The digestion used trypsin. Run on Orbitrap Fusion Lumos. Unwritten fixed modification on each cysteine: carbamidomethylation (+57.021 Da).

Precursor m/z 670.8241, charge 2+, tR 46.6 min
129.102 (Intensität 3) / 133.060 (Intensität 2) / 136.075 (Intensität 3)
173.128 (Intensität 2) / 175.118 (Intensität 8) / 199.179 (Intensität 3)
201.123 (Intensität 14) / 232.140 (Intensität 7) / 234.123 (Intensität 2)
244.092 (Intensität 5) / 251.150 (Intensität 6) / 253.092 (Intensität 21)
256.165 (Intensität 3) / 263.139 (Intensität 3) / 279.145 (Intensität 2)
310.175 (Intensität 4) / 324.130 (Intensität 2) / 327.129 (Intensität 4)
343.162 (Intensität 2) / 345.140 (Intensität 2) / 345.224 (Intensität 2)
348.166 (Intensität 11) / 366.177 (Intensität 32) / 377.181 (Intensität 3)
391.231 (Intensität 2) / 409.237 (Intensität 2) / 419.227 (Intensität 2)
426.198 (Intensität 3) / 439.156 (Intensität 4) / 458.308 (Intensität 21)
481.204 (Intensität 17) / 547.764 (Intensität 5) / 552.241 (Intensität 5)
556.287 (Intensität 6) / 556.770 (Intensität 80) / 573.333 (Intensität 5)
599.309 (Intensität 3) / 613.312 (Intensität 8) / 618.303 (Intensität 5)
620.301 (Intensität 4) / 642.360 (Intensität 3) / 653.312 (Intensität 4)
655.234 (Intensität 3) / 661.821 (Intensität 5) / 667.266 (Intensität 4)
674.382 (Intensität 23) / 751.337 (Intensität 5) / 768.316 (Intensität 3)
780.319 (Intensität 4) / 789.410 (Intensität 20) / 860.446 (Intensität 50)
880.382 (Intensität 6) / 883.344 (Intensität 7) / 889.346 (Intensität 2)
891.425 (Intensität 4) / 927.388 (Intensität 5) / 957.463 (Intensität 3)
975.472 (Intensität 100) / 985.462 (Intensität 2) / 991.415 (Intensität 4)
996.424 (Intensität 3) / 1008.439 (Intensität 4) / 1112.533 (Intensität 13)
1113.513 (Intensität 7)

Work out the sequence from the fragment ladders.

Precursor m/z = 670.8241, charge = 2+, neutral mass = 1339.634 Da.

We read the y series from the C-terminus, starting from water plus a proton (19.018):
y1 175.118: +156.100 = R
y2 232.140: +57.022 = G
y3 345.224: +113.084 = L/I
y4 458.308: +113.084 = L/I
y5 573.333: +115.025 = D
y6 674.382: +101.049 = T
y7 789.410: +115.028 = a mass that would fit D
y8 860.446: +71.036 = A
y9 975.472: +115.026 = D
y10 1112.533: +137.061 = H
Step from the final y ion to the whole peptide (MH+): 228.11 = a gap, perhaps D + L/I, or E + V, or M + P

b series | from N-terminus | start H+ (1.007):
b? 366.177: +365.170 = an unresolved gap
b? 481.204: +115.027 = D
b? 552.241: +71.037 = A
b? 667.266: +115.025 = a mass that would fit D
b? 768.316: +101.050 = T
b? 883.344: +115.028 = D
b? 996.424: +113.080 = L/I
From the last b ion to the whole peptide (MH+, less water): 326.21 = an unresolved gap

Combined: [gap 228.11]HDA[gap 115.025]TDLLGR. These steps give only the mass of each gap. L stands for leucine or isoleucine, which have the same mass.

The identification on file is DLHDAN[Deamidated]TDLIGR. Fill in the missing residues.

228.11: DL, 228.111 by calculation
115.025: N[Deamidated], 115.027 by calculation
The peptide's calculated mass is 1339.637 Da.

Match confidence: 99%
Peak assignments:
975.472: y9+
556.770: y10++
860.446: y8+
366.177: b3+
674.382: y6+
458.308: y4+
253.092: internal HD
789.410: y7+
481.204: b4+
201.123: a2+
1112.533: y10+
348.166: b3-H2O+
613.312: y11++
175.118: y1+
232.140: y2+
883.344: b8+
251.150: internal LH
547.764: y10-H2O++
573.333: y5+
552.241: b5+
661.821: precursor-H2O++
439.156: internal HDAN[Deamidated]
667.266: b6+
996.424: b9+
768.316: b7+
957.463: y9-H2O+
345.224: y3+
324.130: internal HDA